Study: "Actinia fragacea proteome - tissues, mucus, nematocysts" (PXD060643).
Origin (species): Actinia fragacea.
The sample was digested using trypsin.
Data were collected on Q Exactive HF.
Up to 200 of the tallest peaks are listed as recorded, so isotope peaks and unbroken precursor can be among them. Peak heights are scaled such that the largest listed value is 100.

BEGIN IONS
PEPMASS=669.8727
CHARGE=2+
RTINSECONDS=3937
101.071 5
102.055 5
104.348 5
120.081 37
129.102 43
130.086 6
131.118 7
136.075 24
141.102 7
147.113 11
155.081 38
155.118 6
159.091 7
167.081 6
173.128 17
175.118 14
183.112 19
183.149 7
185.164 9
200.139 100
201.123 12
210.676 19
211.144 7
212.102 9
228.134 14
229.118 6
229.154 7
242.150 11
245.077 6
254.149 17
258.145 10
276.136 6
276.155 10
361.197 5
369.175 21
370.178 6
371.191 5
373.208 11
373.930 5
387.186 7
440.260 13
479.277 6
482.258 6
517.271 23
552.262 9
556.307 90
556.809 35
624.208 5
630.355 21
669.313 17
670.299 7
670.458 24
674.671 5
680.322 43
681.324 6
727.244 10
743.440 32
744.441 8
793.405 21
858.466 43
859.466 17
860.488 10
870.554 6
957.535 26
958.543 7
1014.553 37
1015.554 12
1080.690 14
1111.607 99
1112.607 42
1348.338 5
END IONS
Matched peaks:
175.118 → y1
517.271 → y4
630.355 → y5
743.440 → y6
858.466 → y7
957.535 → y8
1014.553 → y9
1111.607 → y10
556.307 → y10++
228.134 → b2
200.139 → a2
155.081 → int(PG)
183.149 → int(LP-CO)
201.123 → int(DL-CO)
211.144 → int(LP)
229.118 → int(DL)
242.150 → int(LQ)
254.149 → int(PGV)
369.175 → int(PGVD)
482.258 → int(PGVDL)
101.071 → imm. Q
370.178 → int(PGVD) 13C
556.809 → y10++ 13C
744.441 → y6 13C
859.466 → y7 13C
958.543 → y8 13C
1015.554 → y9 13C
1112.607 → y10 13C
Possible identities:
1. NLPGVDLLQVDR, 99%
Modified residues: none; Chemical formula: C58H99N17O19; Calculated monoisotopic mass: 1337.7303 Da; Mass error: +0.4 ppm; Explained intensity: 60%; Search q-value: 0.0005; Neutral mass: 1337.731 Da